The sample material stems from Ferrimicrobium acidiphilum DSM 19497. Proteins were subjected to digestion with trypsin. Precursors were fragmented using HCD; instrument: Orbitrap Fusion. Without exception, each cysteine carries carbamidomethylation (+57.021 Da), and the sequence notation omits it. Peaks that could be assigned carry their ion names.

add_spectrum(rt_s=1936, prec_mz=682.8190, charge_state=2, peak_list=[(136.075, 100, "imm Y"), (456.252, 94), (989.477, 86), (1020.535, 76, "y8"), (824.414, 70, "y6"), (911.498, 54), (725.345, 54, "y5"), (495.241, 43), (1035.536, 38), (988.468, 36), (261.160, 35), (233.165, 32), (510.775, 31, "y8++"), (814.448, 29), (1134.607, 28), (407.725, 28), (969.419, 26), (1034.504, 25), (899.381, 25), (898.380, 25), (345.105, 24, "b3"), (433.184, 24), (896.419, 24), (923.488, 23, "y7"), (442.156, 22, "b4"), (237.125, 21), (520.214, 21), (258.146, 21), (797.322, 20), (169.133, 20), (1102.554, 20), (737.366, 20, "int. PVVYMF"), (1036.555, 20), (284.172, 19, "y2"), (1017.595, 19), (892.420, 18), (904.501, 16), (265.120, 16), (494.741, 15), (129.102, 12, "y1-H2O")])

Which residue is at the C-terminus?
K = lysine.

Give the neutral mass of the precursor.
1363.623 Da, which is the difference m/z − 1.00728 multiplied by 2.

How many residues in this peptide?
11 residues.

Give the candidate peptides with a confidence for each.
DDNPVVYMFHK
Estimated confidence: 0.99
Next best: -

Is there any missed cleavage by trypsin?
No site was missed.

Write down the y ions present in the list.
y2, y5, y6, y7 and y8.